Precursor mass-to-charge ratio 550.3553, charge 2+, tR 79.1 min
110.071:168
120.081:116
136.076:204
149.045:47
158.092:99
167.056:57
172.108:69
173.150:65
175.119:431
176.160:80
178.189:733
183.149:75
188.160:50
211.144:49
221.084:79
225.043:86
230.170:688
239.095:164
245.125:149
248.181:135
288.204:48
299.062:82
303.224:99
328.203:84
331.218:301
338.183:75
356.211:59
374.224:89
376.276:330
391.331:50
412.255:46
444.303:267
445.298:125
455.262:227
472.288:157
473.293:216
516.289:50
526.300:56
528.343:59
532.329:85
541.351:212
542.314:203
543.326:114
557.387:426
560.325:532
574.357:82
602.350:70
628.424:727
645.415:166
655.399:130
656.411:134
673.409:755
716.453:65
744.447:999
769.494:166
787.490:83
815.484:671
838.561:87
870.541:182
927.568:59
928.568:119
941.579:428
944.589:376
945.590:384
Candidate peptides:
1. (tmt)-TLLAPLSR [0.99]
Modifications: a TMT 6/10/11-plex tag on the N-terminus
Monoisotopic mass: 1098.6964 Da
Mass error: -0.3 ppm
Explained intensity: 33%
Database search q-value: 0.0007
Taxon: Homo sapiens
Neutral mass: 1098.696 Da
Stretches of unproven order: P5-L6
Peak identities: 628.42 -> b4, 230.17 -> intact tag, 175.12 -> y1, 557.39 -> b3, 331.22 -> b1, 444.30 -> b2, 455.26 -> y4-NH3, 541.35 -> precursor-H2O²⁺, 769.49 -> y7, 472.29 -> y4, 245.13 -> y2-NH3, 656.41 -> y6, 543.33 -> y5, 158.09 -> y1-NH3, 303.22 -> a1, 838.56 -> b6, 526.30 -> y5-NH3

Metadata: The analysed material came from Homo sapiens. Peptides were generated by digestion with trypsin. Tandem mass spectra were obtained on Q Exactive by means of HCD fragmentation.